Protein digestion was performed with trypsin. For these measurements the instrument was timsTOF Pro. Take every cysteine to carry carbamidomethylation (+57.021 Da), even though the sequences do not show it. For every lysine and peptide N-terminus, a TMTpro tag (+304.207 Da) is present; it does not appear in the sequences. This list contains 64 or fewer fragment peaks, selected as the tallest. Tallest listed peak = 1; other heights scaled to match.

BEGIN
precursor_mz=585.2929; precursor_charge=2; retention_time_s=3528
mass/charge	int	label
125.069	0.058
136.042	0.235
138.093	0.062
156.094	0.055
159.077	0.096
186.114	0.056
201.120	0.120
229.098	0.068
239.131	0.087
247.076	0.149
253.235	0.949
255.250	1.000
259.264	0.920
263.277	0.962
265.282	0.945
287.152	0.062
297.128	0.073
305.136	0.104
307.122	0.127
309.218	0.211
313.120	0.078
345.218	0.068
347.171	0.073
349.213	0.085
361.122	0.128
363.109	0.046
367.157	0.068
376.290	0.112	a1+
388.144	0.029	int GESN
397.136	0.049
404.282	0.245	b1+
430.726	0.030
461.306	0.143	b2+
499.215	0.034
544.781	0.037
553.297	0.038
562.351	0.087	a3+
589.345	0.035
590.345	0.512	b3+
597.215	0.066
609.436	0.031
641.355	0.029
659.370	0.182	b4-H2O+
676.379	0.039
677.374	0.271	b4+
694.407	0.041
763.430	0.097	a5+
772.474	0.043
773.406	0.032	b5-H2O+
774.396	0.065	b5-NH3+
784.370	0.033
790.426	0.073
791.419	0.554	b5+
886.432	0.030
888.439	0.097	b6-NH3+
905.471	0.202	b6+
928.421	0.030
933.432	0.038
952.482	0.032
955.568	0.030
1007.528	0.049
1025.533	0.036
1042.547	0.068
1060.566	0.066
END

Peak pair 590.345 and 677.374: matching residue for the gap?
The spacing comes out at 87.029. That corresponds to serine (S), residue mass 87.032.

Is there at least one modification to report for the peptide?
Yep: oxidation on M7.

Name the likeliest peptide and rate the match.
VGESNNM(+15.99)V 99%

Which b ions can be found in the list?
b1, b2, b3, b4, b5 and b6.

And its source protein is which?
Golgi transport 1B (Golt1b, A0A8C2M6X5), residues 131 to 138.